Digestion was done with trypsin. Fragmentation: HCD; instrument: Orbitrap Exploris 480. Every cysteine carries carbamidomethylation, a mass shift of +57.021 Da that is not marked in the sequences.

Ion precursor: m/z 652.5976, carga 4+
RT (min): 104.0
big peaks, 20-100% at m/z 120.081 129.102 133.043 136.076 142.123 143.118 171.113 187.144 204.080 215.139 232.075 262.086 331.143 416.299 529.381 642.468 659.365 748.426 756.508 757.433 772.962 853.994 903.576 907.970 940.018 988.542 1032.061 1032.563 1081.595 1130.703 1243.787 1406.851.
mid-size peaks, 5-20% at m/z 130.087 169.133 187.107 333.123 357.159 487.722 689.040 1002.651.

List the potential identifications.
LTCAVSPGDYHYIQVFNIIIRK
ID confidence: 99%

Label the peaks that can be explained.
416.299 y3
529.381 y4
642.468 y5
756.508 y6
903.576 y7
1002.651 y8
1130.703 y9
1243.787 y10
1406.851 y11
853.994 y13^2
940.018 y15^2
988.542 y16^2
659.365 y16^3
1032.061 y17^2
1081.595 y18^2
215.139 b2
129.102 y1-H2O
130.087 y1-NH3
357.159 b3-H2O
187.144 a2
143.118 internal-AV-CO
171.113 internal-AV
187.107 internal-VS
204.080 internal-CA-CO
232.075 internal-CA
262.086 internal-TC
331.143 internal-CAV
333.123 internal-TCA
120.081 immonium F
133.043 immonium C(cam)
136.076 immonium Y
1032.563 y17^2+i